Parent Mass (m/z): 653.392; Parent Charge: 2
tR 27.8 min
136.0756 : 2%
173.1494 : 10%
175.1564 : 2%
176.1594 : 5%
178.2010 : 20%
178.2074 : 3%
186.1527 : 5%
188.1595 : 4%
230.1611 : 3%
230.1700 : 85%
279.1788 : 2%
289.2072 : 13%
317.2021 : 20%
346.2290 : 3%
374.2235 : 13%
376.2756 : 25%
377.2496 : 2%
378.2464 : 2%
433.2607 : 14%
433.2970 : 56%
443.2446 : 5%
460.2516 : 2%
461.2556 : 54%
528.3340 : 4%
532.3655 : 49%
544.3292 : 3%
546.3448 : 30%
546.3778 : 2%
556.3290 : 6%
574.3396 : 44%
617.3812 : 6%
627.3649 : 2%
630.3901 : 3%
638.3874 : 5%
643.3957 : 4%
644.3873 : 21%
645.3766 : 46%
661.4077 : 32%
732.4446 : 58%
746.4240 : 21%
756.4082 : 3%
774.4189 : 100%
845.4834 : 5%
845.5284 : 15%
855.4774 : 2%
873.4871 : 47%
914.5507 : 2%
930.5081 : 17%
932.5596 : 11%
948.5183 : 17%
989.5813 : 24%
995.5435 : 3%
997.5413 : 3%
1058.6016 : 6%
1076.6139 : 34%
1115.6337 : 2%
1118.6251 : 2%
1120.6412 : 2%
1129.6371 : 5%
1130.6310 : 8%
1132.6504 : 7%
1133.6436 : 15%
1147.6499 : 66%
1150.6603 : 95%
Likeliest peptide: (+229.16)-SGSIAEVGK(+229.16) (0.99)
PTMs: a TMT 6/10/11-plex tag on the N-terminus and a TMT 6/10/11-plex tag on K9
Chemical formula: C51[13C]8H102N12[15N]2O18
Monoisotopic mass: 1304.7706 Da
Share of listed intensity explained: 70%
From protein: Glycogen debranching enzyme (Agl, F8VPN4)
Location: 978-986
Organism: Mus musculus
Neutral mass: 1304.769 Da
Peaks accounted for: 230.1700 (intact tag) | 289.2072 (a1) | 317.2021 (b1) | 346.2290 (a2) | 374.2235 (b2) | 376.2756 (y1) | 433.2607 (a3) | 433.2970 (y2) | 443.2446 (b3-H2O) | 461.2556 (b3) | 532.3655 (y3) | 546.3448 (a4) | 556.3290 (b4-H2O) | 574.3396 (b4) | 617.3812 (a5) | 627.3649 (b5-H2O) | 643.3957 (y4-H2O) | 644.3873 (p-H2O++) | 645.3766 (b5) | 661.4077 (y4) | 732.4446 (y5) | 746.4240 (a6) | 756.4082 (b6-H2O) | 774.4189 (b6) | 845.5284 (y6) | 855.4774 (b7-H2O) | 873.4871 (b7) | 914.5507 (y7-H2O) | 930.5081 (b8) | 932.5596 (y7) | 989.5813 (y8)

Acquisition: The sample under study is from Mus musculus. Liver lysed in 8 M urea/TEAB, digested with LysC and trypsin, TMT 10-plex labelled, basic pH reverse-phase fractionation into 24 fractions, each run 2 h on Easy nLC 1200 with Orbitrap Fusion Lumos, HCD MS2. Experimental condition: run type: fraction series; material: liver; genotype: Hlcs floxed; time: 24 h fasted; tmt mix: eGFP-injected control and iCre-injected Hlcs liver knockout; fraction: 2. enzyme=trypsin. Note that the data were acquired on Orbitrap Fusion Lumos with HCD fragmentation.